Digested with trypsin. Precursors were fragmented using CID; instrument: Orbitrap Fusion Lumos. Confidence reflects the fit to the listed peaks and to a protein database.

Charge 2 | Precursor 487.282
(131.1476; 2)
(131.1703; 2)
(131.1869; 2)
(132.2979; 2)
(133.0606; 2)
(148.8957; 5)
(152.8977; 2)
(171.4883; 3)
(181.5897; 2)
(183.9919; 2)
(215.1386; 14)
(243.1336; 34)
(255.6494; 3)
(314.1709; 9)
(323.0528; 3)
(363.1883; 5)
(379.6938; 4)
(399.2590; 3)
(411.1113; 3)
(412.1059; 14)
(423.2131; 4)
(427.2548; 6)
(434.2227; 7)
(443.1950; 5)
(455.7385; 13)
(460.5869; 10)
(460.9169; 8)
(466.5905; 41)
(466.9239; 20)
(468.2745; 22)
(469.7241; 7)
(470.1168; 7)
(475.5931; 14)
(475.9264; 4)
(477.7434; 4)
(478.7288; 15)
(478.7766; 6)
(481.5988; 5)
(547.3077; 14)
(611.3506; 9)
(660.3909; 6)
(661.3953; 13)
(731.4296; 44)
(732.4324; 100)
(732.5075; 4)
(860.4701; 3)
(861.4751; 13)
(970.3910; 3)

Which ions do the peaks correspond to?
363.1883 [y3 +SEK], 434.2227 [y4 +A], 547.3077 [y5 +I], 660.3909 [y6 +I], 731.4296 [y7 +A], 860.4701 [y8 +E], 243.1336 [b2 +IE], 314.1709 [b3 +A], 427.2548 [b4 +I], 215.1386 [a2], 399.2590 [a4]

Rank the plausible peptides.
IEAIIASEK (0.95)

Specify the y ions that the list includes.
y3, y4, y5, y6, y7 and y8.